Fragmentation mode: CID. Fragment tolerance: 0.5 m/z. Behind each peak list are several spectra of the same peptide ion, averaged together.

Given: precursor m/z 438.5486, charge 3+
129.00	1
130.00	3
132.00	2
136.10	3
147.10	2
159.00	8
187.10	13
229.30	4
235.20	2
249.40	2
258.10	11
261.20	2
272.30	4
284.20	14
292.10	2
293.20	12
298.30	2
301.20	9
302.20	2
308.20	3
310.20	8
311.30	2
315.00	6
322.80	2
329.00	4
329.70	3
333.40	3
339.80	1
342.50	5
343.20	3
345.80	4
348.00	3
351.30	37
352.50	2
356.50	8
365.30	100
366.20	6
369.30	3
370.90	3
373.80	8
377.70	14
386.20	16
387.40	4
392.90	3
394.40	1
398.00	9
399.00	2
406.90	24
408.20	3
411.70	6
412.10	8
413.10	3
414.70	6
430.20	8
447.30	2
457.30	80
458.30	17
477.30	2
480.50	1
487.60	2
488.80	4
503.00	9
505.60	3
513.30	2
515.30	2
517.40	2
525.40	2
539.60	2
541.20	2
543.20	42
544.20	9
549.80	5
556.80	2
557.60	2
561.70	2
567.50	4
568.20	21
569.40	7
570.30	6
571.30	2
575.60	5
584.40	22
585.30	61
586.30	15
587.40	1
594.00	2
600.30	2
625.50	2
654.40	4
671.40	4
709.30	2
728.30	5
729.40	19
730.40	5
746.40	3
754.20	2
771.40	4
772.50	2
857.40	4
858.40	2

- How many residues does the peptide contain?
  Peptide length = 9 residues.

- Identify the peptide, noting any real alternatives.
  YHEIWQFYK (confident, 99%)

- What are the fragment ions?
  147.10 = y1+ | 159.00 = immonium W | 272.30 = b4++ | 293.20 = y4++ or y2-NH3+ | 301.20 = b2+ | 310.20 = y2+ | 365.30 = b5++ | 386.20 = y5++ | 430.20 = b3+ | 457.30 = y3+ | 458.30 = y3+ M+1 | 503.00 = b7++ | 543.20 = b4+ | 544.20 = b4+ M+1 | 584.40 = b8++ | 585.30 = y4+ | 586.30 = y4+ M+1 | 729.40 = b5+ | 730.40 = b5+ M+1 | 771.40 = y5+ | 772.50 = y5+ M+1 | 857.40 = b6+ | 858.40 = b6+ M+1

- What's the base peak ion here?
  It is b5++ at m/z 365.30: the first 5 residues (YHEIW), charge 2+.

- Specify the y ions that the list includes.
  y1, y2, y3, y4 and y5.